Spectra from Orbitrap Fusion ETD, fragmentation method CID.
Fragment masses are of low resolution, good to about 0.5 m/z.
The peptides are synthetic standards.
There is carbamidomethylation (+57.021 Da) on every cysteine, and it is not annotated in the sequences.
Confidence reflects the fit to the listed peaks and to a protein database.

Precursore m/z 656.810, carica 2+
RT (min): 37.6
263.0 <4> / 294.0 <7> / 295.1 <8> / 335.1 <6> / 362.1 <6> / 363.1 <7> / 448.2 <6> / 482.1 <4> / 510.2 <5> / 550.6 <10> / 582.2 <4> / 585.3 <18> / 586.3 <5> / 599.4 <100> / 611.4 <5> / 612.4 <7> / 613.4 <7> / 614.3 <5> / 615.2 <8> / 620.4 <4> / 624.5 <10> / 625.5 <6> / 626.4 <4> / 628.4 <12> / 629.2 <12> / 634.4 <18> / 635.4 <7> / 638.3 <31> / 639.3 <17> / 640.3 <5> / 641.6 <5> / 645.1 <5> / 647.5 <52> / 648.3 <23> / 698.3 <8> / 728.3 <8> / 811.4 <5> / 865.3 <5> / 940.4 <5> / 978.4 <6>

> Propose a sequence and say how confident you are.
1. DPCELLHLCR | 99%

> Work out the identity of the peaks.
335.1: y2, 448.2: y3, 550.6: y8 2+, 585.3: y4, 586.3: y4 13C, 599.4: y9 2+, 615.2: b5, 647.5: precursor-H2O 2+, 698.3: y5, 728.3: b6, 811.4: y6, 865.3: b7, 940.4: y7, 978.4: b8

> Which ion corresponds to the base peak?
The identity of the m/z 599.4 peak is y9 2+: the last 9 residues (PCELLHLCR), charge 2+.

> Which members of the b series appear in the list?
b5, b6, b7 and b8.